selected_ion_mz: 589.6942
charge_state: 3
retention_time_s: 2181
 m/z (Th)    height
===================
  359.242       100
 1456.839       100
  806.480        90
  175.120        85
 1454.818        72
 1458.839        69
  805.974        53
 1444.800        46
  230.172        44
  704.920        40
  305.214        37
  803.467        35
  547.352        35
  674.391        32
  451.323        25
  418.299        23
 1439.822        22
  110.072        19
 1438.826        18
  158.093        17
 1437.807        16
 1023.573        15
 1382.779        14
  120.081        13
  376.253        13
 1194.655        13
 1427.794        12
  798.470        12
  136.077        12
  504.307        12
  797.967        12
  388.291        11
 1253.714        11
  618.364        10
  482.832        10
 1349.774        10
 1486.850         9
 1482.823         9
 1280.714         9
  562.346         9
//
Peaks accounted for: y1-NH3 = 158.093, y1 = 175.120, tag ion = 305.214, y3 = 359.242, b1 = 418.299, b3²⁺ = 482.832, b4²⁺ = 547.352, y8²⁺ = 618.364, y6 = 674.391, b7²⁺ = 704.920, y9 = 1349.774
First choice: (+304.21)-INK(+304.21)ELSDLAR
Match confidence: almost certain, 99%
Modifications: a TMTpro tag on the N-terminus and a TMTpro tag on K3; Calculated mass: 1766.0547 Da; Intensity explained: 33%; Bond coverage: 6 of 9; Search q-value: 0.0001; Protein match: Ubiquitin-conjugating enzyme E2 D3 (Ube2d3, P61079); Protein positions: 6-15; Organism: Mus musculus

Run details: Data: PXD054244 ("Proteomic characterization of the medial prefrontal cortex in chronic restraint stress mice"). Taxon: Mus musculus. Cleaved with trypsin. What were the spectra measured on? Orbitrap Fusion Lumos.